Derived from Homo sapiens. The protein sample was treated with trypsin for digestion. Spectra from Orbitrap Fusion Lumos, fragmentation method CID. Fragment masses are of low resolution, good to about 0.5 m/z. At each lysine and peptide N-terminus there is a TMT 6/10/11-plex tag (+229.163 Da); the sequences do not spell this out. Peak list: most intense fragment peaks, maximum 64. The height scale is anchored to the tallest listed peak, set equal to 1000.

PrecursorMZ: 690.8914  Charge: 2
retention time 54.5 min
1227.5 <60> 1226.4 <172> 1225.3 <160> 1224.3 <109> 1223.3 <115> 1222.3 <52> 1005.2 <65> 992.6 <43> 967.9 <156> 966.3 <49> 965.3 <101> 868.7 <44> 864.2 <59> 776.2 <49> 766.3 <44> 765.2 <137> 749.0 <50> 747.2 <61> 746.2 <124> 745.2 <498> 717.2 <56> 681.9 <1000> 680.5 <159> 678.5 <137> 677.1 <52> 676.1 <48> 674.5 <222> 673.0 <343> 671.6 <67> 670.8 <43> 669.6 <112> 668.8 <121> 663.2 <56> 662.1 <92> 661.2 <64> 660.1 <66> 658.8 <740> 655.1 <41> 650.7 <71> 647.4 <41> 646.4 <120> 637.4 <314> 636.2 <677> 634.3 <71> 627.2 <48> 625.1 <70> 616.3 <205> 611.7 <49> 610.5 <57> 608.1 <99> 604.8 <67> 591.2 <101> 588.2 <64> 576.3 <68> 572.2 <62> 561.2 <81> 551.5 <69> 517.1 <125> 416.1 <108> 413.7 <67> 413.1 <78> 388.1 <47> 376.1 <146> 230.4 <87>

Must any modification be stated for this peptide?
Nope.

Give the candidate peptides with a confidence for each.
- GETVEPYK - 95%

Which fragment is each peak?
  376.1 y1
  388.1 a2
  416.1 b2
  517.1 b3
  588.2 a4
  616.3 b4
  636.2 y3
  637.4 y3 iso1
  681.9 precursor-H2O++
  745.2 b5
  746.2 b5 iso1
  765.2 y4
  766.3 y4 iso1
  965.3 y6
  966.3 y6 iso1
  1005.2 b7

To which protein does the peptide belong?
ATP-dependent RNA helicase A (DHX9, Q08211), residues 268 to 275.

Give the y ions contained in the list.
y1, y3, y4 and y6.

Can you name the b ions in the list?
b2, b3, b4, b5 and b7.